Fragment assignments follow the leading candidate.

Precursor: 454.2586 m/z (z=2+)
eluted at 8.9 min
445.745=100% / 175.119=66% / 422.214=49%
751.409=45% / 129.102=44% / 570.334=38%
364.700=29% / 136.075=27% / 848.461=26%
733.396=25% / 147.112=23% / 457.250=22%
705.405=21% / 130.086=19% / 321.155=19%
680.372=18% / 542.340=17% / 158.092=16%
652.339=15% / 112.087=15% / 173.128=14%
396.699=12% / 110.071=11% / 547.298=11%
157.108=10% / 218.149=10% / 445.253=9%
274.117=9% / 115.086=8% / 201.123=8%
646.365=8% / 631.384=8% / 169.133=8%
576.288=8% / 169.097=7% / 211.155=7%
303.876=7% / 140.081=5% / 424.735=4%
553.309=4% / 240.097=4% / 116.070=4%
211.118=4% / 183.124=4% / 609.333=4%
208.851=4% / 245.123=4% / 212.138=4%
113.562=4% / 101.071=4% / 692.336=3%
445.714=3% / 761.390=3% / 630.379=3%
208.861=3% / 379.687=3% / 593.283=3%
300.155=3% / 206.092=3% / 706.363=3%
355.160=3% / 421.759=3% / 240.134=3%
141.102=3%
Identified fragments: {"175.119": "y1", "609.333": "y5", "680.372": "y6", "751.409": "y7", "457.250": "b5", "570.334": "b6", "733.396": "b7", "157.108": "y1-H2O", "158.092": "y1-NH3", "321.155": "y2-NH3", "211.118": "b2-NH3", "553.309": "b6-NH3", "542.340": "a6", "705.405": "a7", "445.253": "p-H2O^2", "445.745": "p-NH3^2", "112.087": "imm R-NH3", "136.075": "imm Y"}
Top hit: RAASAIYR (very high, 99%)
PTMs: none | Precursor error: -1.0 ppm | Protein's organism: Homo sapiens | Observed mass: 906.503 Da | Order taken from the database: S4-A5

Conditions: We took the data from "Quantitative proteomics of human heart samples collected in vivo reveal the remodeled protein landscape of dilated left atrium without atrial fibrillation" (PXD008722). Taxonomy: Homo sapiens. Recorded for this sample: material: right atrium biopsy; clinical group: mitral valve regurgitation; fraction: 2. The digestion used trypsin. The spectra come from Q Exactive, and fragmentation was by HCD.